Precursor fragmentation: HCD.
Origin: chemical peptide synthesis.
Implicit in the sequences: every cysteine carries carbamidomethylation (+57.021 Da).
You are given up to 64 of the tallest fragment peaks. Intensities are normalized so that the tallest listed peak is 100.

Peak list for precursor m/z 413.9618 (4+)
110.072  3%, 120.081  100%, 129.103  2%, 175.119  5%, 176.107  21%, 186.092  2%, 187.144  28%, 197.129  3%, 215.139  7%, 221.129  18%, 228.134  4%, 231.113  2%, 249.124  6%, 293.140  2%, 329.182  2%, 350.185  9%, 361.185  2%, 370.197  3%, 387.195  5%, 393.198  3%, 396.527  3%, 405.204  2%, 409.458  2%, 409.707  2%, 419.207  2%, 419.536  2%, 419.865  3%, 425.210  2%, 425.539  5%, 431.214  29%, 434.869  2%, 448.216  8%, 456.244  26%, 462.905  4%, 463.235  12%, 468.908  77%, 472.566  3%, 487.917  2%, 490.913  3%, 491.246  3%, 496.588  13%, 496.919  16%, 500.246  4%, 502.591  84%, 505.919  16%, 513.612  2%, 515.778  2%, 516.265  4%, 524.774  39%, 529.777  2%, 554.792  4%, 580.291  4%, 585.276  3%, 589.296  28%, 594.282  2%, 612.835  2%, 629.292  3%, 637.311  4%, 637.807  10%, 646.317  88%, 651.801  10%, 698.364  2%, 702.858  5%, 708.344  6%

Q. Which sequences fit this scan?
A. FTLNEHGRIHSGER (confidence 0.99)

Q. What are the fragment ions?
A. 175.119 (y1) | 361.185 (y3) | 448.216 (y4) | 585.276 (y5) | 293.140 (y5++) | 698.364 (y6) | 456.244 (y8++) | 524.774 (y9++) | 350.185 (y9+++) | 589.296 (y10++) | 393.198 (y10+++) | 646.317 (y11++) | 431.214 (y11+++) | 702.858 (y12++) | 468.908 (y12+++) | 502.591 (y13+++) | 249.124 (b2) | 516.265 (y9-NH3++) | 580.291 (y10-H2O++) | 637.311 (y11-H2O++) | 637.807 (y11-NH3++) | 231.113 (b2-H2O) | 221.129 (a2) | 409.458 (parent-H2O++++) | 409.707 (parent-NH3++++) | 187.144 (TL-CO internal) | 197.129 (TL-H2O internal) | 215.139 (TL internal) | 228.134 (LN internal) | 329.182 (TLN internal) | 110.072 (imm H) | 120.081 (imm F)

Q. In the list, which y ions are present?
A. y1, y3, y4, y5, y6, y8, y9, y10, y11, y12 and y13.

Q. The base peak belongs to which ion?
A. The peak at m/z 120.081 is imm F: the immonium ion of phenylalanine.